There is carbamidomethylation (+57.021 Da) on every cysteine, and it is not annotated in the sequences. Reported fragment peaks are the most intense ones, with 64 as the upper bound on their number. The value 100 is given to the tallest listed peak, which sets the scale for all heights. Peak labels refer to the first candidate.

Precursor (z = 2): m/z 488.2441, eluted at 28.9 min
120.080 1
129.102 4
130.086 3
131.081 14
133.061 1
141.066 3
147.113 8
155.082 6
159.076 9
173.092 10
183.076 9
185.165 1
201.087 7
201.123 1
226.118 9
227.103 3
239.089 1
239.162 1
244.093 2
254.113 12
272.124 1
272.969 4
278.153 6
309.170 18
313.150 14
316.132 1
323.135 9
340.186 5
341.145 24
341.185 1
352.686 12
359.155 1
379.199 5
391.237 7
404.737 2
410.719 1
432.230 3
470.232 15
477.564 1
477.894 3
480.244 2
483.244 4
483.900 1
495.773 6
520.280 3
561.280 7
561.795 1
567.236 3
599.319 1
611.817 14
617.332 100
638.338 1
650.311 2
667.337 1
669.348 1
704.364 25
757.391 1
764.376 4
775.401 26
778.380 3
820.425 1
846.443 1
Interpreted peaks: 147.113 y1, 278.153 y2, 391.237 y3, 520.280 y4, 617.332 y5, 309.170 y5²⁺, 704.364 y6, 352.686 y6²⁺, 775.401 y7, 846.443 y8, 201.087 b2, 272.124 b3, 359.155 b4, 129.102 y1-H2O, 130.086 y1-NH3, 599.319 y5-H2O, 757.391 y7-H2O, 379.199 y7-H2O²⁺, 183.076 b2-H2O, 254.113 b3-H2O, 341.145 b4-H2O, 567.236 b6-H2O, 173.092 a2, 131.081 internal AS-CO, 141.066 internal AS-H2O, 159.076 internal AS, 227.103 internal PE, 340.186 internal PEL
Possible identities:
1. EAASPELMK (0.99)
Molecular formula: C41H70N10O15S
Theoretical neutral mass: 974.4743 Da
Bond coverage: 8 of 8
From protein: Advillin (AVIL, O75366)
Location: 213-221
Protein's organism: Homo sapiens
Measured neutral mass: 974.474 Da
Order not fixed by the main ion series: none

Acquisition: The sample was prepared from Homo sapiens. Protease for the digest: trypsin. The fragments were produced by HCD.